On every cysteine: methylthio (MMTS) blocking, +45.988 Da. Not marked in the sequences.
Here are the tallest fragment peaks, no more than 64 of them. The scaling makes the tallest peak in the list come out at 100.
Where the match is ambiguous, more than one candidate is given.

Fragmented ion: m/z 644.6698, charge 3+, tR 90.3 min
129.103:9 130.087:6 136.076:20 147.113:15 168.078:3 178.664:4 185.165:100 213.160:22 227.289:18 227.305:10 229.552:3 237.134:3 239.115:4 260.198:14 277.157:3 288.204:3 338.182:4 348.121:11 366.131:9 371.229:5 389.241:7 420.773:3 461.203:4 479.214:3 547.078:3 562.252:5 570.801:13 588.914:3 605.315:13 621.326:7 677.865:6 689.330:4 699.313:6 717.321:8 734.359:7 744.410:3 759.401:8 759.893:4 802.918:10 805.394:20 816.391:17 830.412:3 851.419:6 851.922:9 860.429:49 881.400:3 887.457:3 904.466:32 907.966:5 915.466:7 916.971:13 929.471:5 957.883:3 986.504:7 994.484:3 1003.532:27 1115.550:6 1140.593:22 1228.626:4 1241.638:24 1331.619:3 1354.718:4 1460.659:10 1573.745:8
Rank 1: VLN(deam)SYLTHVVAESEEIK
ID confidence: 99%
Modified residues: deamidation on N3; Formula: C86H138N20O30; Calculated mass: 1930.9888 Da; Error: -0.6 ppm; Matched intensity: 77%; Bond coverage: 15 of 16; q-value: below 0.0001; From protein: AAA-ATPase At2g18193 (At2g18193, Q8GW96); Precursor neutral mass: 1930.988 Da; Residues whose order the peaks leave open: S13-E14
Matched peaks: 129.103 [y1-H2O]; 130.087 [y1-NH3]; 136.076 [immonium Y]; 147.113 [y1]; 185.165 [a2]; 213.160 [b2]; 237.134 [internal HV]; 239.115 [internal TH]; 260.198 [y2]; 277.157 [internal YL]; 338.182 [internal THV]; 348.121 [internal N(deam)SY-H2O]; 366.131 [internal N(deam)SY]; 371.229 [y3-H2O]; 389.241 [y3]; 479.214 [internal LN(deam)SY]; 570.801 [y10²⁺]; 605.315 [y5]; 621.326 [y11²⁺]; 677.865 [y12²⁺]; 734.359 [y6]; 759.401 [y13²⁺]; 802.918 [y14²⁺]; 805.394 [y7]; 851.419 [y15-H2O²⁺]; 851.922 [y15-NH3²⁺]; 860.429 [y15²⁺]; 904.466 [y8]; 907.966 [y16-H2O²⁺]; 916.971 [y16²⁺]; 929.471 [b8]; 986.504 [y9-NH3]; 1003.532 [y9]; 1140.593 [y10]; 1241.638 [y11]; 1354.718 [y12]

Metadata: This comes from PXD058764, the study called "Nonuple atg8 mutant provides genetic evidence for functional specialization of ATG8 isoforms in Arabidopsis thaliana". Species sampled: Arabidopsis thaliana. Recorded for this sample: strain: Col-0; material: seedlings, 7-day-old; extract: streptavidin pull-down of biotinylated proteins, on-bead trypsin digest. Digestion was done with trypsin. Fragmentation was carried out by HCD, with Orbitrap Exploris 480 as the instrument.